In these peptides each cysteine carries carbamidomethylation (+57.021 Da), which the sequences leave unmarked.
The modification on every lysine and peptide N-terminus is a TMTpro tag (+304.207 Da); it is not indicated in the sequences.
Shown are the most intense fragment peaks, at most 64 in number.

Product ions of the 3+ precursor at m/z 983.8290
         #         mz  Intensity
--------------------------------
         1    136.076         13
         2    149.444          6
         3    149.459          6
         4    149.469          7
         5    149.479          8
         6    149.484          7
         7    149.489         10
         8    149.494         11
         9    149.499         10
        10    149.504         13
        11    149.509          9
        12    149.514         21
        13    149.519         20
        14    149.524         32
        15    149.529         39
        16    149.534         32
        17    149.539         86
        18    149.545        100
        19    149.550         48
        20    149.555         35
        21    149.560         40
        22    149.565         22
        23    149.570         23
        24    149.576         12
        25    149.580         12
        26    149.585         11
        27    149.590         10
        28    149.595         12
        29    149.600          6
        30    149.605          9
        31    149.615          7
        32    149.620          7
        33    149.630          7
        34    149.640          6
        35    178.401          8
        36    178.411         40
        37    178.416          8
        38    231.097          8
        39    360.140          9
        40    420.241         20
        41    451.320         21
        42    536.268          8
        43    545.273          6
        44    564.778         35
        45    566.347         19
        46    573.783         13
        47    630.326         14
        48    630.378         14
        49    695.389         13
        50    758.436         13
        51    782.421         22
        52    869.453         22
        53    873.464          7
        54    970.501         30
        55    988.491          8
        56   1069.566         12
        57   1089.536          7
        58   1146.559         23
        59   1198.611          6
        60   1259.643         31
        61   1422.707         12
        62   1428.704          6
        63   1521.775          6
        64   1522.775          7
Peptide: DPLQDDTGLYVTEEVTSSEDK
Probability: 0.99
Alternatives: none
Chemical formula: C114[13C]14H203N25[15N]4O49
Calculated mass: 2948.4636 Da
Mass error: +0.5 ppm
Share of listed intensity explained: 28%
Protein's organism: Homo sapiens
Observed mass: 2948.465 Da
Residues the ladder does not order: P2-L3, T12-E13
Marked peaks: 136.076 (Y immonium), 360.140 (TEE internal), 420.241 (b1), 451.320 (y1), 566.347 (y2), 630.378 (b3), 695.389 (y3), 758.436 (b4), 782.421 (y4), 869.453 (y5), 873.464 (b5), 970.501 (y6), 988.491 (b6), 1069.566 (y7), 1089.536 (b7), 1146.559 (b8), 1198.611 (y8), 1259.643 (b9), 1422.707 (b10), 1428.704 (y10), 1521.775 (b11), 1522.775 (b11+i)

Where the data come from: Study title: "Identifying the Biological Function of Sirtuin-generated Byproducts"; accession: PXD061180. Sample species: Homo sapiens. Cleavage enzyme: trypsin. The fragmentation method was HCD, and the measurements were made on Orbitrap Fusion Lumos.